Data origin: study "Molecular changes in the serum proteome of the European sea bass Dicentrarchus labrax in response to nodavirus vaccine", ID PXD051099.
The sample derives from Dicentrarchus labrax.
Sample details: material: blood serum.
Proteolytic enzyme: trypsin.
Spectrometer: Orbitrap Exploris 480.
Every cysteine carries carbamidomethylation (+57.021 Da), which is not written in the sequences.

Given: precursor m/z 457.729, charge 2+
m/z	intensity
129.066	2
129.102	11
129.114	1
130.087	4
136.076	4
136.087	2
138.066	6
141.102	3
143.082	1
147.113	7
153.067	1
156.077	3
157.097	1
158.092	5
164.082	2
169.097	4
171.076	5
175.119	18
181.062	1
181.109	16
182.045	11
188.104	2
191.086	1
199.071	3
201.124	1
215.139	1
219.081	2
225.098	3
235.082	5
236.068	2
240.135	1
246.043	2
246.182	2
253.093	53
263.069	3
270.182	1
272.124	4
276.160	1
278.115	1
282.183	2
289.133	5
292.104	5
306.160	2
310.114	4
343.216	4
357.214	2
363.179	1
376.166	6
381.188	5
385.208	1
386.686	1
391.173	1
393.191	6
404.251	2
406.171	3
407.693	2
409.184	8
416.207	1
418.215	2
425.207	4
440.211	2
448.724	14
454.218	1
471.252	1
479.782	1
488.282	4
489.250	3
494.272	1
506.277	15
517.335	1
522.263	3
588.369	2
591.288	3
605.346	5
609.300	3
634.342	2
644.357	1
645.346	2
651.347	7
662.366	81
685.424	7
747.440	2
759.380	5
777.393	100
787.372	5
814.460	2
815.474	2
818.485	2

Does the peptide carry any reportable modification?
No, none to report.

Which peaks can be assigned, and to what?
ion	m/z
y1 +R	175.119
y2 +M	306.160
y3 +S	393.191
y4 +L	506.277
y5 +V	605.346
y6 +G	662.366
y7 +D	777.393
b2 +HD	253.093
b3 +G	310.114
b4 +V	409.184
b5 +L	522.263
b6 +S	609.300
y1-NH3	158.092
y2-NH3	289.133
y3-NH3	376.166
y4-NH3	489.250
y6-H2O	644.357
y6-NH3	645.346
y7-H2O	759.380
b2-H2O	235.082
b3-H2O	292.104
b4-H2O	391.173
b6-H2O	591.288
a2	225.098
a4	381.188
a5	494.272
prec-H2O++	448.724
internal GV-CO	129.102
internal GV	157.097
internal SM-CO	191.086
internal LS	201.124
internal SM	219.081
internal GVL	270.182
internal DGV	272.124
internal GVLS	357.214
internal DGVL	385.208
imm(R)	129.114

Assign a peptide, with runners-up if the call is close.
HDGVLSMR (high, 99%)
Probable second peptide in the scan: NTQQLTPAIKEK (3+, m/z 457.59): y1 147.113, y3 404.251, y4 517.335, y5 588.369, y6 685.424